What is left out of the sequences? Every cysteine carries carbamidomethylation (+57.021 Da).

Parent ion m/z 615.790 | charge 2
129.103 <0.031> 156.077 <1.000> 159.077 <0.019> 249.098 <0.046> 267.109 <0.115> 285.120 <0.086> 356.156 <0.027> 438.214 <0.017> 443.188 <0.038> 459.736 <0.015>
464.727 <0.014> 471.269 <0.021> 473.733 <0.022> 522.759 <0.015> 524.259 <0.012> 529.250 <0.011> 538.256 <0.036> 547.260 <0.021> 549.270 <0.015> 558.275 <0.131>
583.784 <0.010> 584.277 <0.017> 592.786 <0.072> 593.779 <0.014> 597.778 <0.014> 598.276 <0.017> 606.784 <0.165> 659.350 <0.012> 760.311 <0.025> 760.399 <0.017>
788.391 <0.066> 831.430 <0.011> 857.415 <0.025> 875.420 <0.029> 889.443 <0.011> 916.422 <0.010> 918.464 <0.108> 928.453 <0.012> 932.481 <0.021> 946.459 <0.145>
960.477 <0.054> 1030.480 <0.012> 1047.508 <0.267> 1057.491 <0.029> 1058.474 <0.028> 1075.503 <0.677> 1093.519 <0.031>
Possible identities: {"DAKRSTESAEH": "very strong"}
PTMs: none
Formula: C48H79N17O21
Monoisotopic mass: 1229.5636 Da
Bond coverage: 9 of 10
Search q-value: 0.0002
Source protein: Clathrin heavy chain (LOC113493842, A0A7E5VH70)
Protein positions: 1624-1634
Residues the ladder does not order: S5-T6
Ions assigned: {"y1": 156.077, "a2": 159.077, "y2-H2O": 267.109, "y2": 285.120, "y3": 356.156, "b8^2+": 438.214, "y4": 443.188, "b9-H2O^2+": 464.727, "b4": 471.269, "b9^2+": 473.733, "y9^2+": 522.759, "b10-H2O^2+": 529.250, "b10^2+": 538.256, "y10-H2O^2+": 549.270, "y10^2+": 558.275, "p-H2O^2+": 606.784, "b6": 659.350, "y7": 760.311, "a7": 760.399, "b7": 788.391, "b8-H2O": 857.415, "b8": 875.420, "y8": 916.422, "a9": 918.464, "b9-H2O": 928.453, "b9": 946.459, "a10": 1047.508, "b10-H2O": 1057.491, "b10-NH3": 1058.474, "b10": 1075.503}

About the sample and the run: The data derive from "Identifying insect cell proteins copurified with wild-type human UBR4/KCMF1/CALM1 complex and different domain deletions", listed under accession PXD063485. The sample under study is from Trichoplusia ni. The sample: strain: High Five cells; material: purified recombinant human UBR4/KCMF1/CALM1 complex with copurified insect proteins; extract: HisTrap affinity and size-exclusion purification. Proteolytic enzyme: Asp-N. Fragmentation was carried out by HCD, with Orbitrap Exploris 480 as the instrument.